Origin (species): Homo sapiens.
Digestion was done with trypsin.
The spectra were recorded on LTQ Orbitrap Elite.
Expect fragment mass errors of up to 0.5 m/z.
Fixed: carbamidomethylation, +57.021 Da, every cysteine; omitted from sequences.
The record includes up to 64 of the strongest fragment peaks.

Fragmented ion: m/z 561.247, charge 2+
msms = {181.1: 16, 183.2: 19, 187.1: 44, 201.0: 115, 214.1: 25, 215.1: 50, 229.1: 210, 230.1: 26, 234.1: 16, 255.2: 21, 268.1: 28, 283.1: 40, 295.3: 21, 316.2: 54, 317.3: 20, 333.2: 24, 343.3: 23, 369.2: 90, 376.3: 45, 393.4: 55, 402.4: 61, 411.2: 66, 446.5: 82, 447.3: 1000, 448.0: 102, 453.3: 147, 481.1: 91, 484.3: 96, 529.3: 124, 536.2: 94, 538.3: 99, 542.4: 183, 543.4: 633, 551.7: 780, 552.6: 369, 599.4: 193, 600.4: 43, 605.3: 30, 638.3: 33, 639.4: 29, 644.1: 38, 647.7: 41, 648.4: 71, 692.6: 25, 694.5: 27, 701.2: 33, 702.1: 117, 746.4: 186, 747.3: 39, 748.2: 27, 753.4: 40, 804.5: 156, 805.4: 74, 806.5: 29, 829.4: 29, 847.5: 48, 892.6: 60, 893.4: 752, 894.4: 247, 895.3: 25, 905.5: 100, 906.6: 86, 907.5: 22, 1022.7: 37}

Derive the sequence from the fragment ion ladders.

The neutral mass is 1120.479 Da for the 2+ precursor at m/z 561.247.

Starting from water plus a proton (19.018), the y series reads from the C-terminus:
y 181.1: +162.1 = a stretch of undetermined residues
y 268.1: +87.0 = S
y 369.2: +101.1 = T
y 484.3: +115.1 = D
y 599.4: +115.1 = D
y 746.4: +147.0 = a mass that would fit F, or M(+15.99)
y 893.4: +147.0 = F
How far from the last y ion to MH+? 228.1 = a gap that fits D + L/I, or E + V, or M + P, or N + N (order open)

b ions, from the N-terminus, starting at a proton (1.007):
b2 229.1: +228.1 = a gap that fits D + L/I, or E + V, or M + P, or N + N (order open)
b3 376.3: +147.2 = F
b5 638.3: +262.0 = a gap that fits D + F, or D + M(+15.99), or M + M, or V + Y (order open)
b6 753.4: +115.1 = D
From the last b ion up to MH+ less water: 350.1 = a stretch of undetermined residues

From these steps alone: <228.1>F<147.0>DDTS<162.1>.

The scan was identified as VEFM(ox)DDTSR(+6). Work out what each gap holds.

- VE: calculated 228.111, observed 228.1
- M(ox): calculated 147.035, observed 147.0
- R(+6): calculated 162.121, observed 162.1
Whole peptide: calculated 1120.480 Da, measured 1120.479.

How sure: very strong, 99%
Peaks accounted for: y1 = 181.1, y2 = 268.1, y3 = 369.2, y4 = 484.3, y5 = 599.4, y6 = 746.4, y7 = 893.4, y7^2 = 447.3, b2 = 229.1, b3 = 376.3, b5 = 638.3, b6 = 753.4, y5+i = 600.4, y6+i = 747.3, y7+i = 894.4